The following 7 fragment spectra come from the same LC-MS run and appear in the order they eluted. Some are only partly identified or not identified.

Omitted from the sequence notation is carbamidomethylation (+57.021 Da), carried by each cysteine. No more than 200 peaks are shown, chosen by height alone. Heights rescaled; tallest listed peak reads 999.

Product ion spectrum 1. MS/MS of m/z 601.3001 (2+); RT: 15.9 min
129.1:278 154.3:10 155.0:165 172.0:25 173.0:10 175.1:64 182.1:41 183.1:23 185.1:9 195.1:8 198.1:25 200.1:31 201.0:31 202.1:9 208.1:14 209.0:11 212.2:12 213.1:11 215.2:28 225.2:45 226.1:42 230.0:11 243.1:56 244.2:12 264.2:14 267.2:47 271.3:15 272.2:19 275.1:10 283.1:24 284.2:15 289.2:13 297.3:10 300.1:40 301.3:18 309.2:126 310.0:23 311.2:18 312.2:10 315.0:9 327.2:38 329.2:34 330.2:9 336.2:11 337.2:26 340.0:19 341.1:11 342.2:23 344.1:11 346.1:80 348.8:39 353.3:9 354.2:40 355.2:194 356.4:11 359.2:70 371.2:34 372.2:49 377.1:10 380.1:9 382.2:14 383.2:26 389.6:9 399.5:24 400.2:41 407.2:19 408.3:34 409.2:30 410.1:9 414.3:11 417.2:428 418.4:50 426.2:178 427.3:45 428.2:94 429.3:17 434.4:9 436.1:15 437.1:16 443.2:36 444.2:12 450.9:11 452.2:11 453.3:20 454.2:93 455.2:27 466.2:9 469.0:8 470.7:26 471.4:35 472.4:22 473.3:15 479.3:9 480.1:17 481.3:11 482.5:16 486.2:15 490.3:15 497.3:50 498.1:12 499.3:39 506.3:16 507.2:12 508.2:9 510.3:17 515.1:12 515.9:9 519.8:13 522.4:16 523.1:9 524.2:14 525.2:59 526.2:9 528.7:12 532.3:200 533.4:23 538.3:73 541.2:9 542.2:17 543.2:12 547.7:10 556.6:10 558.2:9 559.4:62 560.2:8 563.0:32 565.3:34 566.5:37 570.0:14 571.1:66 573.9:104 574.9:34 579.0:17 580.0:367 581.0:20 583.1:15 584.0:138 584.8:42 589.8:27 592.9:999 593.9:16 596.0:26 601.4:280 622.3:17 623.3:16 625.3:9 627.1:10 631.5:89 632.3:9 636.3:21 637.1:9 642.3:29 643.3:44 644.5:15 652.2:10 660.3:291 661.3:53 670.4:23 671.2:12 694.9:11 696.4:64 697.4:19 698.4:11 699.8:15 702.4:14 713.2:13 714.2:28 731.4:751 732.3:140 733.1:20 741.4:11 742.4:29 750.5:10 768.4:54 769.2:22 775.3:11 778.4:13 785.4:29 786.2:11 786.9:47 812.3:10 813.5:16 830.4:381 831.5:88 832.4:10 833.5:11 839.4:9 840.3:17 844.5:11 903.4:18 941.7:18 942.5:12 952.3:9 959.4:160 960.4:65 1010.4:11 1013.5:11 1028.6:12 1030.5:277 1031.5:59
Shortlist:
  [Carbamyl]-KAEVAQDAGNR: fairly high, 90%
Interpreted peaks:
175.1: y1
215.2: a2
225.2: b2-H2O
243.1: b2
346.1: y3
354.2: b3-H2O
355.2: b3-NH3
372.2: b3
400.2: y4-NH3
417.2: y4
418.4: y4 13C
443.2: a4
453.3: b4-H2O
454.2: b4-NH3
455.2: b4-NH3 13C
525.2: b5-NH3
526.2: b5-NH3 13C
532.3: y5
533.4: y5 13C
643.3: y6-NH3
660.3: y6
661.3: y6 13C
670.4: b6
731.4: y7
732.3: y7 13C
768.4: b7-NH3
769.2: b7-NH3 13C
785.4: b7
786.2: b7 13C
830.4: y8
831.5: y8 13C
959.4: y9
960.4: y9 13C
1030.5: y10
1031.5: y10 13C

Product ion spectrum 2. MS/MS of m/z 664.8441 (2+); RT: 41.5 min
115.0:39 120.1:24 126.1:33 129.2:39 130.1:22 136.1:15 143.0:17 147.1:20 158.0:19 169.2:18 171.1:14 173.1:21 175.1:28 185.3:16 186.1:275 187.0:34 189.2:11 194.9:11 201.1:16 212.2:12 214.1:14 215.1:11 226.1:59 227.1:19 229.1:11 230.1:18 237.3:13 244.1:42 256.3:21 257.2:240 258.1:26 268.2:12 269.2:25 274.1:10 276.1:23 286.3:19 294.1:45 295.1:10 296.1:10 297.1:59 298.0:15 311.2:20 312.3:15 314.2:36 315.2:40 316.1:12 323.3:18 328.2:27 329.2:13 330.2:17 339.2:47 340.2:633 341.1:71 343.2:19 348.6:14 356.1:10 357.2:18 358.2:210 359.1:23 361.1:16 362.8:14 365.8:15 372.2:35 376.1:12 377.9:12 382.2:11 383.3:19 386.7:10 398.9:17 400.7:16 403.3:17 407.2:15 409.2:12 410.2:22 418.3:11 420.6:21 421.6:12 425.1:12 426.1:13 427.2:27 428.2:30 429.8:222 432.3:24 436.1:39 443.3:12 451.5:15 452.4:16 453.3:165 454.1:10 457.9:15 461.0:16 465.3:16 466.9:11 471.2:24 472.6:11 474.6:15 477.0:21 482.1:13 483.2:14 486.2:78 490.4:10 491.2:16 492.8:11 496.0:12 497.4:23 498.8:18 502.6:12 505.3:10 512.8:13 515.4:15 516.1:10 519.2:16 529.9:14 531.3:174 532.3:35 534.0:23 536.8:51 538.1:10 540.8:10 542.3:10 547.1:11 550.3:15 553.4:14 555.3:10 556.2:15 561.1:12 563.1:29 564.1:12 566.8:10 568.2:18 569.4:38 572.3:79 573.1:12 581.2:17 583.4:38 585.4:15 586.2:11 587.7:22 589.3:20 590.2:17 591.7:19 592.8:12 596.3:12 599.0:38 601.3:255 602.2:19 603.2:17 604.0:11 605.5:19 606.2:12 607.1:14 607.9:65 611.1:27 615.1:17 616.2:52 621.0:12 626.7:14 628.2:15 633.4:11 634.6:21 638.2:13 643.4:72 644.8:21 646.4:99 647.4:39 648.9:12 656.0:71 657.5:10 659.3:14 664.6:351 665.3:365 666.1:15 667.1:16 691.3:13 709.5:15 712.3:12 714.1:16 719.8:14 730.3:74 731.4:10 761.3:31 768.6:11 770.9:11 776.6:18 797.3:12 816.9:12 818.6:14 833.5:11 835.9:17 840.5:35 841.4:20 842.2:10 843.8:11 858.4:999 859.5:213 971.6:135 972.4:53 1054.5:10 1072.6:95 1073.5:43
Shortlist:
  [Carbamyl]-AAATLPDDVREK: fairly high, 90%
Interpreted peaks:
115.0: b1
129.2: y1-H2O
147.1: y1
186.1: b2
257.2: b3
276.1: y2
340.2: b4-H2O
358.2: b4
359.1: b4 13C
429.8: y7++
432.3: y3
453.3: b5-H2O
454.1: b5-H2O 13C
471.2: b5
531.3: y4
532.3: y4 13C
536.8: y9++
572.3: y10++
646.4: y5
647.4: y5 13C
761.3: y6
840.5: y7-H2O
858.4: y7
859.5: y7 13C
971.6: y8
972.4: y8 13C
1072.6: y9
1073.5: y9 13C

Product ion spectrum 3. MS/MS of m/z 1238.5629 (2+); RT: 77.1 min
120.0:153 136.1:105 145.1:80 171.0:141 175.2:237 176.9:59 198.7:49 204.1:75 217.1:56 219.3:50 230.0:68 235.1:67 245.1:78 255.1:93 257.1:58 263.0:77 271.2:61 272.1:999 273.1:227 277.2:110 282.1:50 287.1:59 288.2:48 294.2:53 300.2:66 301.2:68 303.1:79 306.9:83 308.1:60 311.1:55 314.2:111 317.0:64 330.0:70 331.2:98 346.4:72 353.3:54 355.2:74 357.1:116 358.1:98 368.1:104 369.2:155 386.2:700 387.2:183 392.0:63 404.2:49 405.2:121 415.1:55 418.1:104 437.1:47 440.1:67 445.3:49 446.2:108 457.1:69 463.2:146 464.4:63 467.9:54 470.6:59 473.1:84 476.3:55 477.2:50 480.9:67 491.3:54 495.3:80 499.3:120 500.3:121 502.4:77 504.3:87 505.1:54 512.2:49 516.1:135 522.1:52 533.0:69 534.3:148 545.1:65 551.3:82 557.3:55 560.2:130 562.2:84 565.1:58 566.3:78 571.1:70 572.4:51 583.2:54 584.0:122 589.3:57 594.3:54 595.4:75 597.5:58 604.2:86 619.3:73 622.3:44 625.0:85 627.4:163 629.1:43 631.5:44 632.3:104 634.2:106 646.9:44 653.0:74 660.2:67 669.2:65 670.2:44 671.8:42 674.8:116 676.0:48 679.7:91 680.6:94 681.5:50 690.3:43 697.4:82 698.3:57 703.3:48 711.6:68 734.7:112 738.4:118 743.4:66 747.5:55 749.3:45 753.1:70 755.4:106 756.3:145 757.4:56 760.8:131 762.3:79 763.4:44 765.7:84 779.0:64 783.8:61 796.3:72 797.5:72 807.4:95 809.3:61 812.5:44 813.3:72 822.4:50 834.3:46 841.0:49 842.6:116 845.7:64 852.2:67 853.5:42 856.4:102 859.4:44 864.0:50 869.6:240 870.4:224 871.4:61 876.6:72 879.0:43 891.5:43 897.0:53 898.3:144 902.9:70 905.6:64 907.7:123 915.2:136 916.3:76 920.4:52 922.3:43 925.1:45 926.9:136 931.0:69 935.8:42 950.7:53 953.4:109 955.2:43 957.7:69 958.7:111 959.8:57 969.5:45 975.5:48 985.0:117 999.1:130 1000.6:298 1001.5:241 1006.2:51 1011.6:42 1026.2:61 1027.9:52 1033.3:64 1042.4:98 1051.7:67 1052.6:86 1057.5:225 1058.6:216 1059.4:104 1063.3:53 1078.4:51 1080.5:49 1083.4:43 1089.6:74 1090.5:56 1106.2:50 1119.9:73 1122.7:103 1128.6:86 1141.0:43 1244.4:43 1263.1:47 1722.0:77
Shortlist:
  AVADFEYEYQMAGMNQQINPR isolated at M+1: high, 99%
Interpreted peaks:
120.0: F immonium
136.1: Y immonium
171.0: b2
175.2: y1
255.1: y2-NH3
272.1: y2
357.1: b4
368.1: y3-H2O
386.2: y3
387.2: y3 13C
476.3: a5
499.3: y4
504.3: b5
627.4: y5
738.4: y6-NH3
755.4: y6
796.3: b7
869.6: y7
1000.6: y8
1001.5: y8 13C
1057.5: y9
1128.6: y10

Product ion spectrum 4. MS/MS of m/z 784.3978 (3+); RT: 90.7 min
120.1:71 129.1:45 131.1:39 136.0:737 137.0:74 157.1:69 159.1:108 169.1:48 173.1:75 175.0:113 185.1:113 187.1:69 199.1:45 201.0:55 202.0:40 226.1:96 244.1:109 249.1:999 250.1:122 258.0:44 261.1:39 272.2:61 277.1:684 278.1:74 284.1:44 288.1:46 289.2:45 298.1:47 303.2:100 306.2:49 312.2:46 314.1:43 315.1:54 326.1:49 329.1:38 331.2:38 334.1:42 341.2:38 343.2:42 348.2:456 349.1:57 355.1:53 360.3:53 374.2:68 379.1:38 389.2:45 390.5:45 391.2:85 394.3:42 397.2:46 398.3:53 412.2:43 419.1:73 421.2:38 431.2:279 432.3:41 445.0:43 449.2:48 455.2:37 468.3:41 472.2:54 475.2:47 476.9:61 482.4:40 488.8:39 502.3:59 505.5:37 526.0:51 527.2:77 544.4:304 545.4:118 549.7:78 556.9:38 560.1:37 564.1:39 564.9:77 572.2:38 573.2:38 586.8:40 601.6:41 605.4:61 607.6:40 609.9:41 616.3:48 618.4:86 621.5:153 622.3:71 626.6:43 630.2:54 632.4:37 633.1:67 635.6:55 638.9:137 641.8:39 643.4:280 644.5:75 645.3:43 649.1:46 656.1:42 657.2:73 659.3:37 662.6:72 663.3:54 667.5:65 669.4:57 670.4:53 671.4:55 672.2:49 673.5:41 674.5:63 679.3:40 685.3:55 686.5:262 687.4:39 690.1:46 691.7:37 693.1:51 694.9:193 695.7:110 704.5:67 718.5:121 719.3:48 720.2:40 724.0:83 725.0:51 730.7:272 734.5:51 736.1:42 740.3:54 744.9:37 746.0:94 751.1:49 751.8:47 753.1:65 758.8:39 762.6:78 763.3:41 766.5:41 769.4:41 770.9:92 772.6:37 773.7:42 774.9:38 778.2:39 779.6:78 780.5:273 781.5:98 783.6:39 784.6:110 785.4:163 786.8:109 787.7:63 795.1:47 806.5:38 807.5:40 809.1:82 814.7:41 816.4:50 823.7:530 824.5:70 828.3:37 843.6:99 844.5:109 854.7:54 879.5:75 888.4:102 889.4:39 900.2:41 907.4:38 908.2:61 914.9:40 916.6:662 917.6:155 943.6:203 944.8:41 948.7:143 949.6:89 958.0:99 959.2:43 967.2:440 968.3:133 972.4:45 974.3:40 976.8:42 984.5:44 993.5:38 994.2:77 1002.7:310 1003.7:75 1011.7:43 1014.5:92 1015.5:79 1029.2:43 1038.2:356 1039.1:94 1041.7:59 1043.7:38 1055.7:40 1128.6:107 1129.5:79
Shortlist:
  YLAATGEGD[Methyl]AFLNAYHVLGAQR: medium, 75%
  YLAATGE[Methyl]GDAFLNAYHVLGAQR: very low, 10%
Interpreted peaks for the leading candidate:
120.1: F immonium
136.0: Y immonium
175.0: y1
249.1: a2
277.1: b2
303.2: y2
348.2: b3
374.2: y3
431.2: y4
432.3: y4 13C
544.4: y5
545.4: y5 13C
621.5: y11++
643.4: y6
644.5: y6 13C
694.9: y12++
730.7: y13++
780.5: y7
781.5: y7 13C
823.7: y15++
888.4: y16++
916.6: y17++
943.6: y8
958.0: y18-H2O++
967.2: y18++
1002.7: y19++
1014.5: y9
1038.2: y20++
1128.6: y10
1129.5: y10 13C

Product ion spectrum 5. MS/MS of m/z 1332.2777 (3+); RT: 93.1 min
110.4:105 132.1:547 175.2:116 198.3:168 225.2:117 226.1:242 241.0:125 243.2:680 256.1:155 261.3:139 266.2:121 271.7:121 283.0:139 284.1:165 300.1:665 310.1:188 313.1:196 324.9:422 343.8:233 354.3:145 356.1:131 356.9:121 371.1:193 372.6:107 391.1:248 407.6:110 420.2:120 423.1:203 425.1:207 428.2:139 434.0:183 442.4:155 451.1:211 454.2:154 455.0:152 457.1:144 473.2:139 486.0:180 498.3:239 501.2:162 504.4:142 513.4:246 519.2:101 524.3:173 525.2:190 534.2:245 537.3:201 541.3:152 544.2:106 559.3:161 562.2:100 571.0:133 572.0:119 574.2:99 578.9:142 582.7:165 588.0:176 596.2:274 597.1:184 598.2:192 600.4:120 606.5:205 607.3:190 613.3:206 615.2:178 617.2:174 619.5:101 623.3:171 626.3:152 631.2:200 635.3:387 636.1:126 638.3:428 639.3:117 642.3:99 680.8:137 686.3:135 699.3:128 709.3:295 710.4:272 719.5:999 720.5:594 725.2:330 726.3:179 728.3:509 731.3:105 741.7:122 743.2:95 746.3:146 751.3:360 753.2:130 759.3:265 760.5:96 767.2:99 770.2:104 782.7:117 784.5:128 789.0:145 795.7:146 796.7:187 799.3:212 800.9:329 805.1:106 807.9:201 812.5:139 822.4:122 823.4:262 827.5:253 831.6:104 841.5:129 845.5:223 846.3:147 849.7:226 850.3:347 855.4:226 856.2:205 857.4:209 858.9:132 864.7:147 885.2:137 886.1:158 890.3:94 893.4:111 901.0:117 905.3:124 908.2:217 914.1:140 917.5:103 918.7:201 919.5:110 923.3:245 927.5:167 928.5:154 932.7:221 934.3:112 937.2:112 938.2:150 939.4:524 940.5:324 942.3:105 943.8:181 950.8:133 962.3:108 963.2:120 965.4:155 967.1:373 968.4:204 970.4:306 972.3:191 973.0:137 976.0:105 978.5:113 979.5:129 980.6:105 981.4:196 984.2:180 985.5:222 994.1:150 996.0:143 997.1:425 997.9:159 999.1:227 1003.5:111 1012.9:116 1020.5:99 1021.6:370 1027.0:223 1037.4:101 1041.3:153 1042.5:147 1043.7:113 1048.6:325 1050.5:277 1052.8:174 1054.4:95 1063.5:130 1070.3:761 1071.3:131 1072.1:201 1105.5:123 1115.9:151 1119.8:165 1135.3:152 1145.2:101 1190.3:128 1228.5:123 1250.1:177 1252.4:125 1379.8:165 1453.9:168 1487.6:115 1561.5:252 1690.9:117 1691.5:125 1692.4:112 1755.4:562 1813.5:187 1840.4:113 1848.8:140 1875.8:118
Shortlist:
  NQGANGAFNNTFFLTPCPTGN[Deamidated]ATCPAGGFVRDTNTFR isolated at M+1: very low, 30%
  NQGANGAFN[Deamidated]NTFFLTPCPTGNATCPAGGFVRDTNTFR isolated at M+1: very low, 25%
  NQGANGAFNN[Deamidated]TFFLTPCPTGNATCPAGGFVRDTNTFR isolated at M+1: very low, 20%
  NQGAN[Deamidated]GAFNNTFFLTPCPTGNATCPAGGFVRDTNTFR isolated at M+1: very low, 10%
Interpreted peaks for the leading candidate:
175.2: y1
243.2: b2
300.1: b3
371.1: b4
423.1: y3
537.3: y4
613.3: b7
635.3: y11++
638.3: y5
639.3: y5 13C
719.5: y13++
753.2: y6
850.3: y15++
970.4: b10-H2O
1027.0: b19++
1070.3: y20++
1379.8: y25++
1691.5: y30++
1755.4: y32++

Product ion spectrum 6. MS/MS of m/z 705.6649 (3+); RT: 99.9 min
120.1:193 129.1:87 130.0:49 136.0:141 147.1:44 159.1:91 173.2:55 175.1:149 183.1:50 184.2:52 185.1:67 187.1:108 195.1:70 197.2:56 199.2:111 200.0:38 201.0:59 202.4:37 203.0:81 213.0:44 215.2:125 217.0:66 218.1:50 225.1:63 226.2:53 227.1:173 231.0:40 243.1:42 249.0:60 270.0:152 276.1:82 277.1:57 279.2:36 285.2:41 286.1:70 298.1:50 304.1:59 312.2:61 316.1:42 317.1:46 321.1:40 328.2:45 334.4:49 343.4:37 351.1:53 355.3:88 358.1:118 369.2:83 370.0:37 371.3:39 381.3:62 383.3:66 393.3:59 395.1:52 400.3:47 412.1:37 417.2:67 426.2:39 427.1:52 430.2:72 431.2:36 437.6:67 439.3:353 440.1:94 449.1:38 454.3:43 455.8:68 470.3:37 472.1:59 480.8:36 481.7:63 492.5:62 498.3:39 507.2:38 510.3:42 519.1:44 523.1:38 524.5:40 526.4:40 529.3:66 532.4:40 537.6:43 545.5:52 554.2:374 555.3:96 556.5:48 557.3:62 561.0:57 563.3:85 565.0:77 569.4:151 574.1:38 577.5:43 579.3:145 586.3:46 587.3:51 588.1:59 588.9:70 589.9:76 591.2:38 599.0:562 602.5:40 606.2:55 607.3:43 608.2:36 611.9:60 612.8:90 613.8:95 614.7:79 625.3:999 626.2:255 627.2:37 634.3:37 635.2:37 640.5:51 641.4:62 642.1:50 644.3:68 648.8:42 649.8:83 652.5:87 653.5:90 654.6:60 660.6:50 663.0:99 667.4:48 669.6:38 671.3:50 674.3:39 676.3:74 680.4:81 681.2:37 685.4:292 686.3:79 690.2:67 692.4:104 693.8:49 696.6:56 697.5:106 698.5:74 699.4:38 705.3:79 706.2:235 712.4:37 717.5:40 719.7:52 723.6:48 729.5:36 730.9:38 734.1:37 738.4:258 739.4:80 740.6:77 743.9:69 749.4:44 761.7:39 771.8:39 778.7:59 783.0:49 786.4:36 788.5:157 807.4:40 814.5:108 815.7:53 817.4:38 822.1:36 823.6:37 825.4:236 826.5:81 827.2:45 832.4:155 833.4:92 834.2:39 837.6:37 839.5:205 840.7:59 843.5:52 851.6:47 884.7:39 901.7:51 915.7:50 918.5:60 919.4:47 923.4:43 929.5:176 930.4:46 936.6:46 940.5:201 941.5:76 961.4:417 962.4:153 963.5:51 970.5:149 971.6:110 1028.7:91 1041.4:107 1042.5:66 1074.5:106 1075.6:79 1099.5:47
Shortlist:
  [Carbamyl]-GYGAHGVFELTDSLADYTR: medium, 65%
Interpreted peaks:
120.1: F immonium
136.0: Y immonium
175.1: y1
276.1: y2
321.1: b3
439.3: y3
440.1: y3 13C
554.2: y4
555.3: y4 13C
579.3: b11-H2O++
586.3: b6
599.0: y16+++
625.3: y5
626.2: y5 13C
680.4: b13-H2O++
685.4: b7
686.3: b7 13C
738.4: y6
739.4: y6 13C
825.4: y7
826.5: y7 13C
832.4: b8
833.4: b8 13C
940.5: y8
941.5: y8 13C
961.4: b9
962.4: b9 13C
1041.4: y9
1042.5: y9 13C
1074.5: b10
1075.6: b10 13C

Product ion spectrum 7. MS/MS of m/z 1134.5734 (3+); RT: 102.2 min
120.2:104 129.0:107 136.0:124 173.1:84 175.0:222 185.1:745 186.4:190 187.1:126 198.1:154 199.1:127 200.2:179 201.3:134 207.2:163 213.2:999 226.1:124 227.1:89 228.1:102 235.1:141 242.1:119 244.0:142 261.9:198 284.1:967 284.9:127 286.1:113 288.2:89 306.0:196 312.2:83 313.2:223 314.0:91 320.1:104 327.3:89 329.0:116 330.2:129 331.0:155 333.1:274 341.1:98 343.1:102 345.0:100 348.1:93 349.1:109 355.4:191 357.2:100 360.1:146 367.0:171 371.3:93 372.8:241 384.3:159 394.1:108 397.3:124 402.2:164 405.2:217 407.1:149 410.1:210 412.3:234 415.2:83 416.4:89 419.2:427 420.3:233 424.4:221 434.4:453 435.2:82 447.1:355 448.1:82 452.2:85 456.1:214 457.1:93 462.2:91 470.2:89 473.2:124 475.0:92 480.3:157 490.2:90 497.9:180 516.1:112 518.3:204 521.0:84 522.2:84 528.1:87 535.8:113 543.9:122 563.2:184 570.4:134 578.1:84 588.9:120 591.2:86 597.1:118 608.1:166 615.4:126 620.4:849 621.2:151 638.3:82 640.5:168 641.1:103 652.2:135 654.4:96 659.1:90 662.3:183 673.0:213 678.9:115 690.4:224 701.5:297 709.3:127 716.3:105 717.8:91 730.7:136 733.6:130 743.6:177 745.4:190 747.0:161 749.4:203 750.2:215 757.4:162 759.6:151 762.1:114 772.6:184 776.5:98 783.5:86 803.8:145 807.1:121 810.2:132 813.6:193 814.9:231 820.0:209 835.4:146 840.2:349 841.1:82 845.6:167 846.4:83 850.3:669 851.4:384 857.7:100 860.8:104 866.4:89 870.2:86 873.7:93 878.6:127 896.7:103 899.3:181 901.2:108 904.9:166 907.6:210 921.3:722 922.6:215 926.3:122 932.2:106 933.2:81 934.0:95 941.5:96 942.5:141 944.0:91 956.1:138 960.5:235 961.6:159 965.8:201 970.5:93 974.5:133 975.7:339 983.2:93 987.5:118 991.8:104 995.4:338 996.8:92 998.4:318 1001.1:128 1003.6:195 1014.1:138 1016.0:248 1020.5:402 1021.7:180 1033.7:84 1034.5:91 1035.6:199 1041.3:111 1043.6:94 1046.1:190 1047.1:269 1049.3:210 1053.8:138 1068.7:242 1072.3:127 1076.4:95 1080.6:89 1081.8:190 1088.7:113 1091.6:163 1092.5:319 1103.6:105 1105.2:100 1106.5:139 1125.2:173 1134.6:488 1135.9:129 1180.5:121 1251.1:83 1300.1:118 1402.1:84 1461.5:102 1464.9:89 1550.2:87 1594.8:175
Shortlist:
  VLAYAGDLGLTVISHAEDGGLAADAVATEGETASR isolated at M+1: high, 99%
Interpreted peaks:
136.0: Y immonium
175.0: y1
185.1: a2
213.2: b2
261.9: y2
284.1: b3
333.1: y3
419.2: a4
434.4: y4
447.1: b4
448.1: b4 13C
518.3: b5
563.2: y5
620.4: y6
621.2: y6 13C
690.4: b7
749.4: y7
850.3: y8
851.4: y8 13C
921.3: y9
970.5: b20++
1020.5: y10
1594.8: y33++

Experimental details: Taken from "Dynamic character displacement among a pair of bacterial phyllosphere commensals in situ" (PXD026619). Organisms in this study: Rhizobium sp. Leaf68 and Sphingomonas sp. Leaf257. Cell pellets lysed in urea with sonication, reduced, alkylated, trypsin digested, C18 desalted; analysed by nanoUPLC on Orbitrap Fusion Tribrid, 3% ACN/0.1% FA resolubilization. The sample was digested using trypsin. Which instrument and fragmentation? Orbitrap Fusion and HCD. Low-resolution MS/MS; allow 0.5 m/z on fragment masses.